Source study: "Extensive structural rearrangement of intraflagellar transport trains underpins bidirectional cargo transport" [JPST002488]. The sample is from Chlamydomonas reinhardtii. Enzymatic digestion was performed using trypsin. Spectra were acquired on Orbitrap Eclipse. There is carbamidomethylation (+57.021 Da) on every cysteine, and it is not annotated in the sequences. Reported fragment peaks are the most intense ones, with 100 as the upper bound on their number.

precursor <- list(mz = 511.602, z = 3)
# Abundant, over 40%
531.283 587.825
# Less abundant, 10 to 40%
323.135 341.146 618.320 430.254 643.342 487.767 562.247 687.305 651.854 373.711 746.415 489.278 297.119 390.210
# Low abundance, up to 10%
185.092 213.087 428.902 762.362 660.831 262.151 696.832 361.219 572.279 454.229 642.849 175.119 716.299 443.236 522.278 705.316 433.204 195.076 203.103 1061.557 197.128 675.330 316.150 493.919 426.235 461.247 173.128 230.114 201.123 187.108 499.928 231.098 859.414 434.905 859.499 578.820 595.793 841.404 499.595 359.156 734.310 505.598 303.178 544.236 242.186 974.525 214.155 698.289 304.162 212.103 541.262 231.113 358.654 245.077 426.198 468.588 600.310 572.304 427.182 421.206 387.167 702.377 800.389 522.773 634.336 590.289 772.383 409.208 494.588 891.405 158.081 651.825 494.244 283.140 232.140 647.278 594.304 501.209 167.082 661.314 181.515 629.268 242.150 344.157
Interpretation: ETQLSDLKEQVSR - 0.99
Share of listed intensity explained: 63%
Bonds covered: 12 of 12
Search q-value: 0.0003
From protein: Uncharacterized protein (CHLRE_17g720800v5, A0A2K3CQC1)
Residues: 24-36
Species: Chlamydomonas reinhardtii
Precursor neutral mass: 1531.784 Da
Assigned peaks:
ion	m/z
int. LS-CO	173.128
y1	175.119
int. VS	187.108
int. LS	201.123
a2	203.103
int. TQ-H2O	212.103
b2-H2O	213.087
int. QL-CO	214.155
int. TQ	230.114
b2	231.098
int. QL	242.150
int. LK	242.186
y2	262.151
int. LSD	316.150
b3-H2O	341.146
b3	359.156
y3	361.219
y6++	373.711
y7++	430.254
y11+++	434.905
b4-H2O	454.229
y12+++	468.588
y8++	487.767
y4	489.278
p-H2O+++	505.598
y9-H2O++	522.278
y9++	531.283
b5-H2O	541.262
y10-H2O++	578.820
y10++	587.825
y5-H2O	600.310
y5	618.320
y11-H2O++	642.849
y11-NH3++	643.342
y11++	651.854
y12++	702.377
y6	746.415
y7	859.499
y8	974.525
y9	1061.557